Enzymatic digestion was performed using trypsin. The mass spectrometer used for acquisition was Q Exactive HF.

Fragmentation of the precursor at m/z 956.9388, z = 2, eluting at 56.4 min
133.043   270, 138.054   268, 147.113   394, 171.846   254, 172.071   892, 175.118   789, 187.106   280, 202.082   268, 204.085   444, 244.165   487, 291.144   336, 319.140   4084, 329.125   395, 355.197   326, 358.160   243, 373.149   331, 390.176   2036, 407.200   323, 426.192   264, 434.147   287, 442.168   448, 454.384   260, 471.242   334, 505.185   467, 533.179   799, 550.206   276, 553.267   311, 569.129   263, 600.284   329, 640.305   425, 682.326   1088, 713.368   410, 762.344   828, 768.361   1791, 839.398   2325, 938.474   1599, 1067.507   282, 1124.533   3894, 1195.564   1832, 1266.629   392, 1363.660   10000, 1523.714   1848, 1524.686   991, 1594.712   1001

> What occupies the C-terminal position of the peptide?
Arginine [R].

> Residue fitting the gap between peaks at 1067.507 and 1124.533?
Gap 57.026: glycine (G), residue mass 57.021.

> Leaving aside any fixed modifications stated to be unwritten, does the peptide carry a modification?
Yes. Modification entry: carbamidomethylation on C5.

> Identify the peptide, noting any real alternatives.
NGFAC(cam)PAAGEVAGASGSFSR
Confidence in the match: almost certain, 99%

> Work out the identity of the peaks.
1363.660: y15, 319.140: b3, 1124.533: y12, 839.398: y9, 390.176: b4, 1195.564: y13, 768.361: y8, 938.474: y10, 682.326: y15(2+), 1594.712: y17, 172.071: b2, 762.344: y16(2+), 533.179: b5-17, 175.118: y1, 640.305: y6, 329.125: internal-AC(cam)P, 291.144: a3, 373.149: b4-17, 553.267: y5, 1067.507: y11, 550.206: b5, 133.043: immonium C(cam)

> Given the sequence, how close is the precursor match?
Using the theoretical m/z of 956.9340, one obtains an error of +5.1 ppm.

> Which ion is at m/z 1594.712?
Ion y17 is the peak at m/z 1594.712: the last 17 residues (ACPAAGEVAGASGSFSR), charge 1+.

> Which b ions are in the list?
b2, b3, b4 and b5.